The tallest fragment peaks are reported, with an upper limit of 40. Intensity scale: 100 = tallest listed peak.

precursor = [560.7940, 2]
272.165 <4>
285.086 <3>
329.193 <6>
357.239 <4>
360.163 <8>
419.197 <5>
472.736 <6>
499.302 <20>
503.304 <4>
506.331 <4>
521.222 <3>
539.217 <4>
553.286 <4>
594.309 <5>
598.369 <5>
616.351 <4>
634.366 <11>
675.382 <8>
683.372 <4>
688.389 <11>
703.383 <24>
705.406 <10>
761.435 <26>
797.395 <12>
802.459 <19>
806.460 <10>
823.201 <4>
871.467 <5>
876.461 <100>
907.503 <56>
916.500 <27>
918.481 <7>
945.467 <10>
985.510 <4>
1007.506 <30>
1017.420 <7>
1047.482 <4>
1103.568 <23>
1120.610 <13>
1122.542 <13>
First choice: LMDYVGLGPR
Confidence: near certain
Lower-ranked matches: none in contention
Elemental formula: C50H81N13O14S
Monoisotopic mass: 1119.5747 Da
Matched intensity: 37%
Species: Phytophthora nicotianae
Observed mass: 1119.573 Da
Peak labels:
* 329.193 = y3
* 360.163 = b3
* 499.302 = y5
* 598.369 = y6
* 761.435 = y7
* 876.461 = y8
* 1007.506 = y9

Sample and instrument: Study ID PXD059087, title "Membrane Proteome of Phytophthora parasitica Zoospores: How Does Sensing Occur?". This one is from Phytophthora nicotianae. Experimental condition: material: zoospore flagella membrane fraction; time: zoospore stage; medium: V8 liquid medium, then 2% water agar for 7 days, zoospores released in water; extract: membrane-enriched (Mem-PER), SDS-PAGE gel band in-gel tryptic digest. Proteins were proteolysed with trypsin. Run on timsTOF Pro.